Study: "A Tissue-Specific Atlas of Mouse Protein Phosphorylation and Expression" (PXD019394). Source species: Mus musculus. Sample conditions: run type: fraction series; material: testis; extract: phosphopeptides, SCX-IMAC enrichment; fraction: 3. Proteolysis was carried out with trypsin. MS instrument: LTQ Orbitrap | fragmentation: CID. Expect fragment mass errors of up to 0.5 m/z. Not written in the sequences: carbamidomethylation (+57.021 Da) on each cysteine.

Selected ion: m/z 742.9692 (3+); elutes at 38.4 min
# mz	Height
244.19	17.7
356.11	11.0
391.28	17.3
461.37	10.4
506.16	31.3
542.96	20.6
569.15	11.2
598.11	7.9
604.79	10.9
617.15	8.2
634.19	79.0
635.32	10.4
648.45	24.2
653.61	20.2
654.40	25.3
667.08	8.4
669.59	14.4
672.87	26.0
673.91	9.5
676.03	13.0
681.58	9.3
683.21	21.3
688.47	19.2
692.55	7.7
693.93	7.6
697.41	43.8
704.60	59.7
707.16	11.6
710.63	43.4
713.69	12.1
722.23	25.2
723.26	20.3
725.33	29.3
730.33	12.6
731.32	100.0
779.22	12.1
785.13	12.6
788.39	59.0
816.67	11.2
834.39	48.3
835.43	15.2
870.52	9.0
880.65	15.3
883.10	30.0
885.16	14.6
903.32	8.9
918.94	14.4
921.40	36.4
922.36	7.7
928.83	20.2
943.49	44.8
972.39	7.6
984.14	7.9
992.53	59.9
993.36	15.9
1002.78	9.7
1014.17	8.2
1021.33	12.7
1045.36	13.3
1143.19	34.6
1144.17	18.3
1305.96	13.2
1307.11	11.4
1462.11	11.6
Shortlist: {"SVAS[Phospho]NQSEMEYSSLQDM[Oxidation]PK": "tentative, 55%", "S[Phospho]VASNQSEMEYSSLQDM[Oxidation]PK": "doubtful, 25%", "SVASNQS[Phospho]EMEYSSLQDM[Oxidation]PK": "doubtful, 15%"}
Positional isomers that this scan does not fully resolve.
From protein: Cell cycle and apoptosis regulator protein 2 (Ccar2, Q8VDP4)
Position in protein: 674-692
Measured neutral mass: 2225.886 Da
Assigned peaks (top candidate): 244.19 (y2), 391.28 (y3), 461.37 (y8++), 506.16 (y4), 542.96 (y9++), 569.15 (b6-H3PO4), 598.11 (y10-H2O++), 604.79 (b11-H3PO4++), 617.15 (y5-NH3), 634.19 (y5), 635.32 (y5 iso1), 648.45 (b12-H3PO4++), 653.61 (b11++), 667.08 (b6), 672.87 (y11++), 697.41 (b12++), 710.63 (precursor-H3PO4+++), 730.33 (y6-NH3), 788.39 (b14-H2O++), 834.39 (y7), 835.43 (y7 iso1), 883.10 (b8), 903.32 (y8-H2O), 918.94 (b16++), 921.40 (y8), 922.36 (y8 iso1), 943.49 (b17-H3PO4++), 972.39 (y17-H3PO4++), 992.53 (b17++), 1014.17 (b9), 1021.33 (y17++ or y18-H3PO4++), 1045.36 (b10-H3PO4), 1143.19 (b10), 1144.17 (b10 iso1)